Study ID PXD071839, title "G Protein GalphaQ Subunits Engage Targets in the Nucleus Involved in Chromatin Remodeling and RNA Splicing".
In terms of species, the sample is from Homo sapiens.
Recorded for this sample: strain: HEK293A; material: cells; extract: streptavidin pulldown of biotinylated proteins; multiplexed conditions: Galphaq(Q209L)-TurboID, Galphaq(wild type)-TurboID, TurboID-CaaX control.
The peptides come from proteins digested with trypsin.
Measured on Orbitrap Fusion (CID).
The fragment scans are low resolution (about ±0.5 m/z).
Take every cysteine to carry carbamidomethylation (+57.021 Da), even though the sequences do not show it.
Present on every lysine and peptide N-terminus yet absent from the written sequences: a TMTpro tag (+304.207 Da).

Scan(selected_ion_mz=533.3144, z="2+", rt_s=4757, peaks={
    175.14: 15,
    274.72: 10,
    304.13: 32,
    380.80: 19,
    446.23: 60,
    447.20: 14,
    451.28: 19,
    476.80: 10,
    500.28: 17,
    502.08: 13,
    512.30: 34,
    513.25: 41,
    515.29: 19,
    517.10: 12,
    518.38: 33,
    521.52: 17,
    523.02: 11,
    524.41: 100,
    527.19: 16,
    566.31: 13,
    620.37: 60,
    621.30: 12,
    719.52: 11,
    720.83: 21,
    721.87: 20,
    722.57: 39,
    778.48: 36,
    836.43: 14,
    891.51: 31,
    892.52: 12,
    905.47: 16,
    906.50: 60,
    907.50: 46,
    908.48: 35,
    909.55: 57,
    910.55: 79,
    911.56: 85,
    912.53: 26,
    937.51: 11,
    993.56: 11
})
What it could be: {"SVESALR": "low", "SLDTGLR": "very low"}
Neutral mass: 1064.614 Da
Annotated peaks (first sequence):
y1: 175.14
y4: 446.23
y4 iso1: 447.20
parent-H2O++: 524.41
b3: 620.37
b3 iso1: 621.30
b5: 778.48
b6: 891.51
b6 iso1: 892.52